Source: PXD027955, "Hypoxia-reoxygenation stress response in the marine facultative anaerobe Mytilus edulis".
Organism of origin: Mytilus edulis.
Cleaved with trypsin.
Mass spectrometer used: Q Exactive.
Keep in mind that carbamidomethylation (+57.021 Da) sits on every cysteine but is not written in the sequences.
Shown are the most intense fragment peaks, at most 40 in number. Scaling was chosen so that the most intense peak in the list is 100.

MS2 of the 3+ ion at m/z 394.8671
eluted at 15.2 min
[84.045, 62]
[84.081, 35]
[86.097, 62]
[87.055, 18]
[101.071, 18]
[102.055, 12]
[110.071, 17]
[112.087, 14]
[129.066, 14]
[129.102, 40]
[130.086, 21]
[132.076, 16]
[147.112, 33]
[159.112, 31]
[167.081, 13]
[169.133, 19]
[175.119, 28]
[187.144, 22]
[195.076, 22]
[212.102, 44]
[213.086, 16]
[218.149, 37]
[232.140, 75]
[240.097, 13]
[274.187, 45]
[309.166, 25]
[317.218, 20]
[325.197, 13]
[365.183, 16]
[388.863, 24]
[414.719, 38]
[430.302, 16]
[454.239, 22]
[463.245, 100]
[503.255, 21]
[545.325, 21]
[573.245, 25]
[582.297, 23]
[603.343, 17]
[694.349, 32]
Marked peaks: y1 175.12; y2 232.14; y6++ 365.18; y7++ 414.72; y8++ 463.25; y8+++ 309.17; y8-H2O++ 454.24; b2-H2O 240.10; a1 101.07; parent-H2O+++ 388.86; int. PVRPED 694.35; immonium E-H2O 84.05; immonium E 102.06; immonium R-NH3 112.09
Potential peptides:
* QEPVRPEDGR, 99%
Formula: C48H79N17O18
Theoretical neutral mass: 1181.5789 Da
Precursor mass error: +0.5 ppm
Protein: RHOA (MEDL_52839, A0A8S3U317)
Location: 225-234
Neutral mass: 1181.579 Da
Order not fixed by the main ion series: Q1-E2, R5-D8